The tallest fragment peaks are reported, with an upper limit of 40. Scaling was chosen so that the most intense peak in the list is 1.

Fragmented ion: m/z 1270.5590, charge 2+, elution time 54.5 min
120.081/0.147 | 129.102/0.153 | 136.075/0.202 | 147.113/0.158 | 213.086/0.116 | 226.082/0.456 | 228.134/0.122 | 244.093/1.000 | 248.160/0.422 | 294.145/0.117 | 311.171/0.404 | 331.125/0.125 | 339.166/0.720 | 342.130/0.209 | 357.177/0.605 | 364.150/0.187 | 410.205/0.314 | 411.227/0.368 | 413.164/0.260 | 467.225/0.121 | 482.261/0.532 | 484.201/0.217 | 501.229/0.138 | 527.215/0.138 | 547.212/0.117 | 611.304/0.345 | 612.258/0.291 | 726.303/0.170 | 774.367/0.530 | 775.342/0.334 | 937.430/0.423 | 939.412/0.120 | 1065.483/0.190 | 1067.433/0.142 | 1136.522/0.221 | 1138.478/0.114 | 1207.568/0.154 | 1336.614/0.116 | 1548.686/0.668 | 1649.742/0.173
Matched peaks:
m/z 120.081: immonium F
m/z 129.102: y(1)-18
m/z 136.075: immonium Y
m/z 147.113: y(1)
m/z 213.086: PD internal
m/z 226.082: b(2)-18
m/z 228.134: NL internal
m/z 244.093: b(2)
m/z 248.160: y(2)
m/z 331.125: AGSD internal
m/z 339.166: b(3)-18
m/z 342.130: PDE internal
m/z 357.177: b(3)
m/z 364.150: YEA internal
m/z 410.205: b(4)-18
m/z 411.227: y(3)
m/z 413.164: PDEA internal
m/z 467.225: b(5)-18
m/z 482.261: y(4)
m/z 484.201: PDEAA internal
m/z 527.215: YYEA internal
m/z 611.304: y(5)
m/z 612.258: PDEAAQ internal
m/z 726.303: b(8)-18
m/z 774.367: y(6)
m/z 937.430: y(7)
m/z 1065.483: y(8)
m/z 1136.522: y(9)
m/z 1207.568: y(10)
m/z 1336.614: y(11)
m/z 1548.686: y(13)
m/z 1649.742: y(14)
Match: ENLAGSDGFTPDEAAQYYEAYTK - very high, 99%
Chemical formula: C112H158N26O42 | Mass error: +0.3 ppm | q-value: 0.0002 | Precursor neutral mass: 2539.103 Da | Residues whose order the peaks leave open: E1-N2, A4-F9, P11-D12

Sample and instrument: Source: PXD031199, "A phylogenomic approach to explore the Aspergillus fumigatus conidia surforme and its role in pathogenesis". The sample: material: conidial surface peptides (trypsin shaving); medium: potato dextrose agar. The protein sample was treated with trypsin for digestion. The mass spectrometer was Q Exactive HF.